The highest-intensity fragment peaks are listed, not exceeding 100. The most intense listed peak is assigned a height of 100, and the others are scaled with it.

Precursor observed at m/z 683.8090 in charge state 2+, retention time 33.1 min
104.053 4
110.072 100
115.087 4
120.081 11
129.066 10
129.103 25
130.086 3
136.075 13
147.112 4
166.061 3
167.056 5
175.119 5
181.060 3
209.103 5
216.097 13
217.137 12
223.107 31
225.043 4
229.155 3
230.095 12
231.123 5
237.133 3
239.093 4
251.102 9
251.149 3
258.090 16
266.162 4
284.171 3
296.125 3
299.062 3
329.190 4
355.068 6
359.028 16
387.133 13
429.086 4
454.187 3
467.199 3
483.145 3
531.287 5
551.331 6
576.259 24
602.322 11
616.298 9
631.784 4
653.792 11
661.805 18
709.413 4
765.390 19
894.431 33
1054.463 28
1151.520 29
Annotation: 894.431 y8, 1151.520 y10, 1054.463 y9, 576.259 y10²⁺, 765.390 y7, 136.075 immonium Y, 216.097 b2, 387.133 int(PC(+57.02)E), 602.322 y6, 175.119 y1, 531.287 y5, 329.190 y3, 296.125 b3-NH3
Sequence: TNPC(+57.02)EYATTGPR (confidence 99%)
Mass error: +3.8 ppm; Bond coverage: 8 of 11; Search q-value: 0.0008; Source protein: Tyrosinase copper-binding domain-containing protein (DPMN_175475, A0A9D4E7C8); Protein's organism: Dreissena polymorpha; Measured neutral mass: 1365.603 Da; Order not fixed by the main ion series: T1-N2, G10-P11

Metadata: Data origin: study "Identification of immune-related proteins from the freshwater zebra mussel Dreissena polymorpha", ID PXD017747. Origin (species): Dreissena polymorpha. The enzyme used for digestion was trypsin. Instrument used: Q Exactive HF.